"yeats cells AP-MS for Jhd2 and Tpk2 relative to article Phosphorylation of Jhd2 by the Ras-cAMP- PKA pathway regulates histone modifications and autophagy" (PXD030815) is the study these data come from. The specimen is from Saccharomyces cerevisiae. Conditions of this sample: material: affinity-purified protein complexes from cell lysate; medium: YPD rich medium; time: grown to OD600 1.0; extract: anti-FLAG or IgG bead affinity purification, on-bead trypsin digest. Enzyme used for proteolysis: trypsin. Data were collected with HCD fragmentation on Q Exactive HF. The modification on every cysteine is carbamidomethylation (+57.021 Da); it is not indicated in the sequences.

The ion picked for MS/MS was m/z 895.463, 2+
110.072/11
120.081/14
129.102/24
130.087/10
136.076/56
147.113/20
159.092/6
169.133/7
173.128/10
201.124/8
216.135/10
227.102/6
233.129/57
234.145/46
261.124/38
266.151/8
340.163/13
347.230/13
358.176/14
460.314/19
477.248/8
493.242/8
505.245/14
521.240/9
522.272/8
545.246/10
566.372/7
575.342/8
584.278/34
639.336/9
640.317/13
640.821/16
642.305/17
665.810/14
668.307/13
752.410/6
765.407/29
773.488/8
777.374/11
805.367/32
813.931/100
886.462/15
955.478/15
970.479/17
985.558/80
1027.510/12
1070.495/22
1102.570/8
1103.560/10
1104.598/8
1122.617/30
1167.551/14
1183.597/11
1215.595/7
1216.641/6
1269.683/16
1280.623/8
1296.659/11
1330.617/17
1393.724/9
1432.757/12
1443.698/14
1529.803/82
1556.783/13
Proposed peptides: {"YPPYFHPDVVDLLSK": "99%"}
Modified residues: none
Chemical formula: C87H124N18O23
Calculated monoisotopic mass: 1788.9087 Da
Explained intensity: 78%
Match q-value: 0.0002
Organism: Saccharomyces cerevisiae
Precursor neutral mass: 1788.911 Da
Order taken from the database: P7-V10
Peak identities: 110.072 (imm. H); 120.081 (imm. F); 129.102 (y1-H2O); 130.087 (y1-NH3); 136.076 (imm. Y); 147.113 (y1); 173.128 (int. LS-CO); 201.124 (int. LS); 216.135 (y2-H2O); 233.129 (a2); 234.145 (y2); 261.124 (b2); 340.163 (b3-H2O); 347.230 (y3); 358.176 (b3); 460.314 (y4); 493.242 (a4); 505.245 (int. PPYF); 521.240 (b4); 575.342 (y5); 639.336 (int. PDVVDL); 640.317 (a5); 642.305 (int. PPYFH); 665.810 (b11++); 668.307 (b5); 765.407 (y13++); 777.374 (a6); 805.367 (b6); 813.931 (y14++); 886.462 (prec-H2O++); 985.558 (y9); 1104.598 (y10-H2O); 1122.617 (y10); 1215.595 (b10); 1269.683 (y11); 1330.617 (b11); 1432.757 (y12); 1443.698 (b12); 1529.803 (y13); 1556.783 (b13)